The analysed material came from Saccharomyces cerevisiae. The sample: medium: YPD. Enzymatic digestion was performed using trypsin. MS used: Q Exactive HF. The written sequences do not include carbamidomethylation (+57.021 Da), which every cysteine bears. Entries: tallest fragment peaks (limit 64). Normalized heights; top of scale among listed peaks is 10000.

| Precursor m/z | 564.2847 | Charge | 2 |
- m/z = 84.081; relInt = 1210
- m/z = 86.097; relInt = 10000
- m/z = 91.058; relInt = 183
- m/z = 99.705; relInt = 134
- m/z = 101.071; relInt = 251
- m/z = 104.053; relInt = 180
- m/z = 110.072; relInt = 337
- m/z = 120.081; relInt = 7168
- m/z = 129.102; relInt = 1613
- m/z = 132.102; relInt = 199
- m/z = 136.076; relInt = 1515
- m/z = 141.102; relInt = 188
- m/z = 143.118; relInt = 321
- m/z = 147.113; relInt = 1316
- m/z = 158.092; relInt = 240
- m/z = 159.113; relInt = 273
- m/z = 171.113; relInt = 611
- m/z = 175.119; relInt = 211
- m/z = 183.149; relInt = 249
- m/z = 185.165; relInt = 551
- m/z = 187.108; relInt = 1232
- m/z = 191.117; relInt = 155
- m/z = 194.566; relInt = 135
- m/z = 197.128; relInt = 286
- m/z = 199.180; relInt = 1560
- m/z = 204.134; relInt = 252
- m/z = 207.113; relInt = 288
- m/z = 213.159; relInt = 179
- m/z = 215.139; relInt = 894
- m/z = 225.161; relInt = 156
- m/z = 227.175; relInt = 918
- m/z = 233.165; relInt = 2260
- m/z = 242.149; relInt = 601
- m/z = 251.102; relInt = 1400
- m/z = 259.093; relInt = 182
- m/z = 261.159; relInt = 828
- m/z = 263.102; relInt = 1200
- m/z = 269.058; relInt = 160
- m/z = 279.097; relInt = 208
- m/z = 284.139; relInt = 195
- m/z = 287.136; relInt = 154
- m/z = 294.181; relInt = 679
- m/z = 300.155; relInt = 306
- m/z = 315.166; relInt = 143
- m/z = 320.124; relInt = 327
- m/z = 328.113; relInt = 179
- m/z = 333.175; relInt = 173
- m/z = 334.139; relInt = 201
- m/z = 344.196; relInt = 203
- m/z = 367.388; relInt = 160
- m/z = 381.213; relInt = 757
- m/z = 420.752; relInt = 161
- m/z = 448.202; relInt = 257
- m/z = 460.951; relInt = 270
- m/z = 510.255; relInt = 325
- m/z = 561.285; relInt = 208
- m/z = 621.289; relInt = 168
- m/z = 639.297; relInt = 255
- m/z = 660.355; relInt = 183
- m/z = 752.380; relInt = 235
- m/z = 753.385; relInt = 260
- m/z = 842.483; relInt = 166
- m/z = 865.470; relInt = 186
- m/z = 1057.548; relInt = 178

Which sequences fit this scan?
FDIIEESFK (almost certain)

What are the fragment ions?
y1 147.113
y2 294.181
y3 381.213
y4 510.255
y5 639.297
y6 752.380
y7 865.470
b2 263.102
y1-H2O 129.102
y5-H2O 621.289
int(EE) 259.093
imm K-NH3 84.081
imm L/I 86.097
imm F 120.081
Further peaks fit a co-eluting peptide: LLLQVLDEGK, charge 2, m/z 564.34; its peaks: y2 204.134, b2 227.175, y3 333.175, y4 448.202, y5 561.285, y6 660.355